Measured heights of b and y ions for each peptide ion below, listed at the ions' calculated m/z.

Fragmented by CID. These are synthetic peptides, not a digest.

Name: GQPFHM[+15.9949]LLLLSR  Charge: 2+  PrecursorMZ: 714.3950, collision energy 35
* 262.151 2 y2
* 283.140 1 b3
* 375.235 3 y3
* 414.197 1 b7²⁺
* 430.208 2 b4
* 431.265 1 y7²⁺
* 488.319 5 y4
* 499.794 6 y8²⁺
* 527.281 2 b9²⁺
* 567.267 3 b5
* 573.329 2 y9²⁺
* 583.823 3 b10²⁺
* 601.403 5 y5
* 621.855 100 y10²⁺
* 627.339 1 b11²⁺
* 685.884 10 y11²⁺
* 827.387 1 b7
* 861.523 5 y7
* 940.471 2 b8
* 998.582 6 y8
* 1053.555 3 b9
* 1145.650 1 y9
* 1166.639 2 b10
* 1242.703 9 y10
* 1253.671 2 b11

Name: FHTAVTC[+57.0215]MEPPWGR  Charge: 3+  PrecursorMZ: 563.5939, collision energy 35
* 175.119 5 y1
* 229.113 1 b4²⁺
* 232.140 2 y2
* 258.140 8 y4²⁺
* 285.135 2 b2
* 306.666 67 y5²⁺
* 329.171 2 b6²⁺
* 371.188 7 y6²⁺
* 386.182 5 b3
* 409.187 11 b7²⁺
* 418.220 7 y3
* 436.708 13 y7²⁺
* 457.219 6 b4
* 474.707 16 b8²⁺
* 515.273 17 y4
* 516.723 11 y8²⁺
* 539.228 100 b9²⁺
* 556.288 12 b5
* 587.755 5 b10²⁺
* 612.325 92 y5
* 636.281 2 b11²⁺
* 652.300 1 y11²⁺
* 657.336 6 b6
* 729.321 10 b12²⁺
* 741.368 13 y6
* 757.831 8 b13²⁺
* 771.353 33 y13²⁺
* 817.366 8 b7
* 872.408 5 y7
* 948.407 7 b8
* 1032.439 1 y8
* 1077.449 22 b9
* 1133.487 1 y9
* 1174.502 1 b10
* 1271.555 1 b11

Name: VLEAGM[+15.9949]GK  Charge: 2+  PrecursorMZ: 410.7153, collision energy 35
* 147.113 7 y1
* 204.134 4 y2
* 213.160 42 b2
* 240.118 2 y5²⁺
* 304.639 4 y6²⁺
* 342.202 8 b3
* 351.170 3 y3
* 361.181 13 y7²⁺
* 470.261 1 b5
* 479.228 19 y5
* 608.271 100 y6
* 617.296 13 b6
* 674.318 6 b7
* 721.355 21 y7

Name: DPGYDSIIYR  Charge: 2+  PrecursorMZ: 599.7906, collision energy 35
* 175.119 1 y1
* 213.087 8 b2
* 270.108 15 b3
* 326.195 1 y5²⁺
* 338.182 15 y2
* 383.708 1 y6²⁺
* 433.172 27 b4
* 451.266 23 y3
* 465.240 1 y7²⁺
* 493.751 2 y8²⁺
* 542.277 39 y9²⁺
* 548.199 16 b5
* 564.350 9 y4
* 635.231 5 b6
* 651.382 29 y5
* 748.315 10 b7
* 766.409 100 y6
* 861.399 9 b8
* 929.473 18 y7
* 986.494 23 y8
* 1024.462 4 b9
* 1083.547 1 y9

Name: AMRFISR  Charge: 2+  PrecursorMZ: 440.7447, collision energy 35
* 175.119 63 y1
* 203.085 11 b2
* 262.151 21 y2
* 310.173 6 b5²⁺
* 339.706 21 y5²⁺
* 353.689 2 b6²⁺
* 359.186 34 b3
* 375.235 26 y3
* 405.226 12 y6²⁺
* 506.254 11 b4
* 522.303 100 y4
* 619.338 66 b5
* 678.405 12 y5
* 706.370 71 b6
* 809.445 1 y6

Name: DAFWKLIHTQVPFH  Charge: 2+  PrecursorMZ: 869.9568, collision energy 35
* 303.145 3 y2
* 334.140 9 b3
* 400.198 56 y3
* 433.219 1 y7²⁺
* 499.266 11 y4
* 506.274 1 b8²⁺
* 520.219 11 b4
* 546.303 1 y9²⁺
* 556.798 1 b9²⁺
* 610.351 16 y10²⁺
* 620.827 2 b10²⁺
* 627.325 5 y5
* 648.314 4 b5
* 670.362 7 b11²⁺
* 703.391 16 y11²⁺
* 718.888 2 b12²⁺
* 728.373 29 y6
* 761.398 22 b6
* 776.925 8 y12²⁺
* 792.422 13 b13²⁺
* 812.443 15 y13²⁺
* 874.482 3 b7
* 978.516 26 y8
* 1011.541 29 b8
* 1091.600 28 y9
* 1112.589 9 b9
* 1219.695 9 y10
* 1240.647 12 b10
* 1339.716 100 b11
* 1405.774 3 y11
* 1436.769 2 b12
* 1552.842 1 y12
* 1583.837 12 b13

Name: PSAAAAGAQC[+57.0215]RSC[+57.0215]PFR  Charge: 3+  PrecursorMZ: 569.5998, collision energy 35
* 175.119 1 y1
* 185.092 4 b2
* 210.124 1 y3²⁺
* 256.129 6 b3
* 290.139 1 y4²⁺
* 322.187 1 y2
* 327.166 6 b4
* 333.655 1 y5²⁺
* 398.203 7 b5
* 411.706 2 y6²⁺
* 419.240 3 y3
* 469.241 9 b6
* 491.721 5 y7²⁺
* 521.248 6 b11²⁺
* 526.262 8 b7
* 555.750 17 y8²⁺
* 564.764 1 b12²⁺
* 579.271 1 y4
* 591.269 5 y9²⁺
* 597.299 3 b8
* 619.779 44 y10²⁺
* 644.780 3 b13²⁺
* 655.298 53 y11²⁺
* 666.303 6 y5
* 690.817 60 y12²⁺
* 693.306 1 b14²⁺
* 725.358 4 b9
* 726.335 48 y13²⁺
* 761.854 100 y14²⁺
* 766.840 4 b15²⁺
* 805.370 73 y15²⁺
* 822.404 3 y6
* 885.388 1 b10
* 982.435 1 y7
* 1041.489 2 b11
* 1110.493 1 y8
* 1128.521 1 b12
* 1181.530 1 y9
* 1309.589 1 y11

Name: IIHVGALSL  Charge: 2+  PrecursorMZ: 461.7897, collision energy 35
* 132.102 5 y1
* 219.134 60 y2
* 227.175 4 b2
* 296.184 1 b6²⁺
* 332.218 10 y3
* 348.706 1 y7²⁺
* 352.726 2 b7²⁺
* 364.234 16 b3
* 396.242 45 b8²⁺
* 403.255 1 y4
* 405.248 1 y8²⁺
* 460.277 1 y5
* 463.303 1 b4
* 520.324 2 b5
* 559.345 9 y6
* 591.361 25 b6
* 696.404 10 y7
* 704.445 100 b7
* 791.477 72 b8
* 809.488 4 y8

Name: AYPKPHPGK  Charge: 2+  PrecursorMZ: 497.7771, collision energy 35
* 147.113 1 y1
* 204.134 1 y2
* 219.627 1 y4²⁺
* 235.108 7 b2
* 268.153 1 y5²⁺
* 279.158 1 b5²⁺
* 301.187 20 y3
* 332.160 1 b3
* 332.200 1 y6²⁺
* 347.687 1 b6²⁺
* 380.727 100 y7²⁺
* 424.724 1 b8²⁺
* 438.246 1 y4
* 460.255 9 b4
* 462.259 4 y8²⁺
* 535.299 22 y5
* 557.308 1 b5
* 663.394 2 y6
* 694.367 27 b6
* 760.446 39 y7
* 791.420 1 b7
* 848.441 1 b8

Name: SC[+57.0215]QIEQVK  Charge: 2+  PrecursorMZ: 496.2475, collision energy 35
* 147.113 4 y1
* 246.181 7 y2
* 248.070 33 b2
* 252.145 1 y4²⁺
* 372.716 2 y6²⁺
* 374.240 13 y3
* 376.129 16 b3
* 452.731 14 y7²⁺
* 489.213 15 b4
* 503.282 23 y4
* 616.366 45 y5
* 618.255 9 b5
* 744.425 100 y6
* 746.314 9 b6
* 845.382 27 b7
* 904.456 1 y7

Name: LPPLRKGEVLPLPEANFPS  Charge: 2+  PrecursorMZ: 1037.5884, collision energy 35
* 308.197 1 b3
* 350.171 1 y3
* 421.281 1 b4
* 464.214 1 y4
* 535.251 1 y5
* 552.350 1 b10²⁺
* 577.382 4 b5
* 657.419 1 b12²⁺
* 664.294 1 y6
* 705.477 6 b6
* 749.401 2 y14²⁺
* 761.346 24 y7
* 762.498 11 b7
* 770.466 6 b14²⁺
* 805.985 5 b15²⁺
* 827.452 1 y15²⁺
* 863.007 19 b16²⁺
* 874.430 2 y8
* 891.541 9 b8
* 932.520 16 y17²⁺
* 936.541 100 b17²⁺
* 971.483 30 y9
* 981.046 16 y18²⁺
* 985.067 9 b18²⁺
* 990.609 23 b9
* 1084.567 14 y10
* 1103.693 69 b10
* 1183.636 2 y11
* 1200.746 5 b11
* 1312.678 1 y12
* 1313.830 52 b12
* 1369.700 2 y13
* 1410.883 2 b13
* 1497.795 2 y14
* 1539.926 5 b14
* 1610.963 3 b15
* 1653.896 1 y15
* 1725.006 2 b16
* 1766.980 2 y16
* 1864.033 4 y17
* 1872.074 1 b17
* 1961.085 1 y18